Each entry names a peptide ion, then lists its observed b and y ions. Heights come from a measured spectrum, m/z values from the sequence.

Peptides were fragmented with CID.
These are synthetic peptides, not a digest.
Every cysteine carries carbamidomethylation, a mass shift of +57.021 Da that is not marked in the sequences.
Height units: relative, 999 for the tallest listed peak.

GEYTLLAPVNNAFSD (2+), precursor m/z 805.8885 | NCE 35
451.182 / 20 b4
564.266 / 30 b5
667.268 / 40 y6
677.350 / 340 b6
748.388 / 689 b7
766.337 / 20 y7
845.440 / 10 b8
863.389 / 999 y8
934.427 / 509 y9
944.509 / 40 b9
1047.510 / 80 y10
1160.595 / 30 y11
1243.632 / 20 b12
1261.642 / 10 y12
1390.700 / 40 b13

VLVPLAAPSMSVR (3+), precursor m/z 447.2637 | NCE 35
213.160 / 492 b2
312.228 / 463 b3
338.676 / 159 y6++
374.195 / 58 y7++
409.281 / 29 b4
492.260 / 14 y4
514.781 / 854 y10++
522.365 / 29 b5
564.316 / 999 y11++
593.402 / 145 b6
620.858 / 58 y12++
664.439 / 145 b7
676.345 / 87 y6

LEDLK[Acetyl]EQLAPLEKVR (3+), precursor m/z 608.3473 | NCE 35
243.134 / 70 b2
358.161 / 30 b3
371.235 / 80 y6++
406.753 / 20 y7++
463.295 / 20 y8++
471.245 / 20 b4
506.271 / 40 b8++
527.324 / 20 y9++
531.325 / 20 y4
541.790 / 10 b9++
590.316 / 80 b10++
591.846 / 100 y10++
641.350 / 20 b5
644.409 / 10 y5
676.898 / 130 y11++
733.440 / 100 y12++
741.462 / 110 y6
770.393 / 20 b6
790.954 / 999 y13++
812.499 / 20 y7
855.475 / 100 y14++
898.452 / 30 b7
1011.536 / 20 b8
1082.573 / 20 b9

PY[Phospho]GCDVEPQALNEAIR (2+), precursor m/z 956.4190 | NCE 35
341.090 / 80 b2
359.240 / 30 y3
398.111 / 30 b3
488.283 / 30 y4
558.142 / 80 b4
602.326 / 100 y5
673.169 / 210 b5
715.410 / 100 y6
772.237 / 100 b6
786.447 / 120 y7
901.280 / 430 b7
907.893 / 40 y15++
914.505 / 30 y8
1011.558 / 999 y9
1126.391 / 50 b9
1140.601 / 340 y10
1197.428 / 50 b10
1239.669 / 190 y11
1310.512 / 60 b11
1354.696 / 50 y12
1424.555 / 20 b12
1514.727 / 20 y13
1553.598 / 30 b13
1571.748 / 70 y14
1737.719 / 40 b15

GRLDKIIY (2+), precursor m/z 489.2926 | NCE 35
182.081 / 56 y1
295.165 / 183 y2
327.214 / 14 b3
342.214 / 169 b6++
398.756 / 999 b7++
408.249 / 28 y3
442.241 / 98 b4
536.344 / 14 y4
570.336 / 183 b5
683.420 / 352 b6
796.504 / 84 b7

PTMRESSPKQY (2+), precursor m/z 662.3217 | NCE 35
308.150 / 20 b5++
310.140 / 60 y2
438.235 / 30 y3
443.708 / 20 b8++
486.249 / 20 b4
507.755 / 270 b9++
535.287 / 180 y4
563.271 / 380 y9++
571.785 / 999 b10++
613.795 / 40 y10++
615.292 / 60 b5
622.320 / 40 y5
702.324 / 60 b6
709.352 / 20 y6
789.356 / 360 b7
838.394 / 20 y7
886.409 / 150 b8
994.495 / 20 y8
1014.504 / 599 b9
1125.536 / 20 y9

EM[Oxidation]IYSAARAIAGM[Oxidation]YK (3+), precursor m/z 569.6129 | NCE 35
277.085 / 40 b2
293.139 / 10 y5++
310.176 / 20 y2
349.681 / 20 y6++
390.169 / 20 b3
457.212 / 50 y3
463.250 / 90 y8++
469.724 / 40 b8++
498.768 / 260 y9++
505.242 / 40 b9++
514.233 / 330 y4
534.287 / 280 y10++
553.233 / 110 b4
561.784 / 30 b10++
577.803 / 699 y11++
585.270 / 709 y5
597.303 / 20 b11++
659.335 / 999 y12++
698.354 / 80 y6
699.331 / 30 b13++
711.302 / 20 b6
715.877 / 639 y13++
769.391 / 50 y7
780.863 / 30 b14++
789.394 / 20 y14++

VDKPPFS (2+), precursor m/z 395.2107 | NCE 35
215.103 / 410 b2
253.118 / 20 y2
343.198 / 200 b3
350.171 / 40 y3
447.224 / 130 y4
537.303 / 20 b5
575.319 / 999 y5
684.372 / 210 b6
690.346 / 589 y6

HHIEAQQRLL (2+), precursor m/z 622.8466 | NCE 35
275.125 / 290 b2
388.209 / 50 b3
401.287 / 30 y3
500.757 / 120 b8++
517.252 / 50 b4
529.346 / 30 y4
554.317 / 999 y9++
557.299 / 220 b9++
588.289 / 30 b5
657.404 / 40 y5
716.347 / 20 b6
728.441 / 110 y6
844.406 / 20 b7
857.484 / 290 y7
970.568 / 619 y8
1107.627 / 40 y9

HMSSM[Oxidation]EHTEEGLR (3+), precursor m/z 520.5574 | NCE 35
175.119 / 55 y1
269.107 / 472 b2
345.224 / 166 y3
421.212 / 166 y7++
428.657 / 305 b7++
443.171 / 55 b4
474.267 / 194 y4
479.181 / 83 b8++
543.703 / 111 b9++
559.251 / 55 y9++
590.206 / 28 b5
603.310 / 416 y5
608.224 / 83 b10++
636.735 / 500 b11++
646.283 / 999 y11++
693.277 / 111 b12++
704.357 / 611 y6
711.803 / 694 y12++
719.249 / 139 b6
841.416 / 83 y7
970.459 / 28 y8

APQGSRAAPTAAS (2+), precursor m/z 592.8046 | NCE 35
441.209 / 10 b5
446.225 / 380 y5
469.246 / 130 b10++
504.765 / 589 b11++
508.760 / 50 y11++
517.262 / 40 y6
540.283 / 999 b12++
557.286 / 90 y12++
668.347 / 70 b7
739.385 / 599 b8
831.432 / 10 y9
836.437 / 10 b9
888.453 / 60 y10
937.485 / 40 b10
1008.522 / 50 b11
1016.512 / 30 y11

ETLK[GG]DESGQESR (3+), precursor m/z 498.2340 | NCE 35
175.119 / 30 y1
231.098 / 20 b2
260.130 / 80 y4++
262.151 / 150 y2
288.640 / 120 y5++
332.156 / 330 y6++
344.182 / 10 b3
391.194 / 370 y3
396.678 / 130 y7++
415.698 / 100 b6++
454.191 / 999 y8++
459.214 / 50 b7++
487.725 / 60 b8++
519.252 / 230 y4
551.754 / 30 b9++
575.260 / 450 y9++
576.274 / 370 y5
586.320 / 10 b4
616.276 / 30 b10++
631.802 / 170 y10++
659.792 / 30 b11++
663.306 / 340 y6
682.326 / 20 y11++
701.346 / 10 b5
792.348 / 20 y7

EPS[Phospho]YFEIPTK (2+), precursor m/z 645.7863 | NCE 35
248.160 / 50 y2
345.213 / 999 y3
394.101 / 10 b3
449.239 / 10 y7++
458.297 / 599 y4
532.739 / 50 y8++
557.164 / 20 b4
581.265 / 80 y9++
587.340 / 639 y5
704.233 / 10 b5
734.408 / 160 y6
833.275 / 50 b6
897.472 / 20 y7
946.359 / 30 b7
1144.460 / 20 b9

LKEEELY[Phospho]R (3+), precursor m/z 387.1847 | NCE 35
175.119 / 80 y1
242.186 / 70 b2
250.639 / 10 b4++
266.120 / 160 y3++
315.161 / 150 b5++
330.641 / 50 y4++
371.229 / 140 b3
418.149 / 729 y2
459.684 / 80 y6++
493.218 / 20 b7++
500.271 / 40 b4
523.731 / 999 y7++
531.233 / 340 y3
629.314 / 180 b5
660.275 / 70 y4